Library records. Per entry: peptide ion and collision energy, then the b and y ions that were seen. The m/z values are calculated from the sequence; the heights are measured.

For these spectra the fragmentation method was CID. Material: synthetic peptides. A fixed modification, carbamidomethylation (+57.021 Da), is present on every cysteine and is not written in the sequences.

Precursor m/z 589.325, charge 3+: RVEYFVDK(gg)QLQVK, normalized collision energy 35
1151.584 10 <b8>
1071.616 60 <y8>
972.547 280 <y7>
909.446 520 <b7>
857.520 110 <y6>
810.431 570 <b12²⁺>
805.433 30 <y12²⁺>
794.420 1000 <b6>
760.896 430 <b11²⁺>
755.899 140 <y11²⁺>
696.867 410 <b10²⁺>
695.351 900 <b5>
691.377 40 <y10²⁺>
640.325 130 <b9²⁺>
615.382 440 <y5>
609.846 40 <y9²⁺>
576.296 140 <b8²⁺>
548.283 450 <b4>
536.311 310 <y8²⁺>
487.324 600 <y4>
486.777 440 <y7²⁺>
455.227 30 <b7²⁺>
429.264 710 <y6²⁺>
397.713 10 <b6²⁺>
385.219 170 <b3>
374.240 220 <y3>
348.179 20 <b5²⁺>
308.195 70 <y5²⁺>
256.177 20 <b2>
246.181 220 <y2>
244.166 20 <y4²⁺>
187.624 10 <y3²⁺>

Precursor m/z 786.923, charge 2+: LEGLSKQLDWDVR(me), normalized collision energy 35
1384.711 50 <b12>
1330.711 30 <y11>
1285.642 1000 <b11>
1170.615 40 <b10>
1160.606 270 <y9>
1073.574 170 <y8>
984.536 630 <b9>
945.479 440 <y7>
869.509 100 <b8>
817.420 260 <y6>
756.425 160 <b7>
730.381 80 <y12²⁺>
704.336 200 <y5>
665.859 370 <y11²⁺>
643.325 20 <b11²⁺>
637.349 40 <y10²⁺>
628.366 90 <b6>
589.309 650 <y4>
580.807 90 <y9²⁺>
537.291 30 <y8²⁺>
500.271 30 <b5>
413.239 30 <b4>
403.230 40 <y3>
300.155 80 <b3>
288.203 950 <y2>
243.134 20 <b2>

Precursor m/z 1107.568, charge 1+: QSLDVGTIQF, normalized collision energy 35
942.489 692 <b9>
892.477 77 <y8>
814.430 923 <b8>
779.393 1000 <y7>
701.346 154 <b7>
664.366 205 <y6>
600.299 51 <b6>
565.298 154 <y5>
543.277 103 <b5>
508.277 51 <y4>
444.209 51 <b4>
407.229 51 <y3>

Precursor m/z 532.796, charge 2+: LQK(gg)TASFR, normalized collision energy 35
951.501 20 <y7>
890.473 40 <b7>
823.442 1000 <y6>
743.405 40 <b6>
656.373 70 <b5>
585.336 60 <b4>
581.304 660 <y5>
484.288 420 <b3>
480.257 270 <y4>
476.254 280 <y7²⁺>
445.740 20 <b7²⁺>
412.225 260 <y6²⁺>
409.219 210 <y3>
322.187 80 <y2>
242.150 240 <b2>
175.119 50 <y1>

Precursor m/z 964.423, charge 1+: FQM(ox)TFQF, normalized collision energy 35
817.355 80 <y6>
799.344 1000 <b6>
689.296 190 <y5>
671.286 720 <b5>
524.217 250 <b4>
441.213 20 <y3>
423.170 120 <b3>
294.145 20 <y2>
276.134 50 <b2>

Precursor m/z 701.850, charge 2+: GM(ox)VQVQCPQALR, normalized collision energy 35
1228.581 190 <b11>
1198.636 60 <y10>
1115.497 100 <b10>
1099.568 230 <y9>
1044.460 80 <b9>
971.509 520 <y8>
916.402 10 <b8>
872.441 1000 <y7>
819.349 310 <b7>
744.382 760 <y6>
673.339 70 <y11²⁺>
659.318 240 <b6>
599.822 370 <y10²⁺>
584.352 730 <y5>
550.287 70 <y9²⁺>
531.260 340 <b5>
487.299 40 <y4>
486.258 80 <y8²⁺>
432.191 110 <b4>
359.240 110 <y3>
304.133 100 <b3>
288.203 90 <y2>
205.064 40 <b2>

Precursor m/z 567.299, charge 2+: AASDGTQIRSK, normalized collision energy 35
991.517 130 <y9>
987.485 70 <b10>
904.485 100 <y8>
900.453 100 <b9>
789.458 500 <y7>
744.352 40 <b8>
732.436 100 <y6>
631.389 210 <y5>
531.781 400 <y10²⁺>
503.330 220 <y4>
496.262 1000 <y9²⁺>
494.246 240 <b10²⁺>
452.746 170 <y8²⁺>
450.730 50 <b9²⁺>
402.162 20 <b5>
395.233 480 <y7²⁺>
390.246 200 <y3>
366.722 20 <y6²⁺>
345.140 100 <b4>
234.145 40 <y2>
230.114 30 <b3>

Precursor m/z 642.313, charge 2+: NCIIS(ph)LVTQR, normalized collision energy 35
1109.506 80 <b9>
1009.544 240 <y8>
981.448 20 <b8>
896.460 420 <y7>
880.400 160 <b7>
783.376 560 <y6>
781.331 50 <b6>
668.247 20 <b5>
616.378 240 <y5>
585.291 480 <y9²⁺>
505.276 90 <y8²⁺>
503.294 290 <y4>
501.249 360 <b4>
448.734 30 <y7²⁺>
404.225 1000 <y3>
392.192 10 <y6²⁺>
388.165 480 <b3>
308.692 20 <y5²⁺>
303.178 110 <y2>
275.081 360 <b2>

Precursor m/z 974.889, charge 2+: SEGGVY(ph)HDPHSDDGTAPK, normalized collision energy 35
1705.613 80 <b16>
1634.575 20 <b15>
1519.585 20 <y13>
1476.506 240 <b13>
1361.479 140 <b12>
1276.555 110 <y12>
1159.420 100 <b10>
1139.496 100 <y11>
1024.469 1000 <y10>
931.373 30 <y17²⁺>
927.417 70 <y9>
925.309 980 <b8>
901.836 40 <b17²⁺>
866.852 300 <y16²⁺>
853.310 110 <b16²⁺>
838.341 70 <y15²⁺>
817.791 100 <b15²⁺>
810.282 110 <b7>
790.358 120 <y8>
760.296 100 <y13²⁺>
738.757 20 <b13²⁺>
703.326 40 <y7>
673.223 20 <b6>
638.781 10 <y12²⁺>
588.299 150 <y6>
570.252 50 <y11²⁺>
473.272 170 <y5>
315.203 10 <y3>

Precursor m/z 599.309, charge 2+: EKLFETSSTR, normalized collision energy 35
940.473 1000 <y8>
922.452 19 <b8>
835.420 19 <b7>
827.389 943 <y7>
748.388 19 <b6>
680.321 585 <y6>
647.340 76 <b5>
551.278 528 <y5>
534.788 264 <y9²⁺>
518.297 113 <b4>
450.231 170 <y4>
371.229 396 <b3>
363.199 57 <y3>
276.167 19 <y2>
258.145 151 <b2>

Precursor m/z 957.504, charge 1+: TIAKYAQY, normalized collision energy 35
776.430 1000 <b7>
743.372 600 <y6>
672.335 380 <y5>
648.372 700 <b6>
577.334 670 <b5>
544.240 60 <y4>
414.271 170 <b4>
381.177 10 <y3>
310.140 20 <y2>
286.176 20 <b3>

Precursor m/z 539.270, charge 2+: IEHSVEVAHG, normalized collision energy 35
865.441 130 <b8>
835.406 160 <y8>
794.404 40 <b7>
698.347 230 <y7>
695.336 40 <b6>
611.315 90 <y6>
566.293 40 <b5>
512.246 100 <y5>
501.754 240 <b9²⁺>
482.728 70 <y9²⁺>
467.225 30 <b4>
418.206 1000 <y8²⁺>
383.204 40 <y4>
380.193 150 <b3>
284.135 30 <y3>
243.134 30 <b2>
213.098 60 <y2>

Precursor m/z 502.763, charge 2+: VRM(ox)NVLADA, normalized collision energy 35
800.445 430 <b7>
729.408 360 <b6>
616.324 260 <b5>
517.255 10 <b4>
458.239 1000 <b8²⁺>
400.726 170 <b7²⁺>
389.203 130 <y4>
365.207 110 <b6²⁺>
308.665 20 <b5²⁺>
276.119 100 <y3>
205.082 200 <y2>

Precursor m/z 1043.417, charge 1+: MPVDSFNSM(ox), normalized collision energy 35
912.377 280 <y8>
878.371 700 <b8>
815.324 160 <y7>
791.339 1000 <b7>
716.256 310 <y6>
677.296 540 <b6>
601.229 400 <y5>
530.228 240 <b5>
514.197 160 <y4>
443.196 260 <b4>
367.128 90 <y3>
328.169 60 <b3>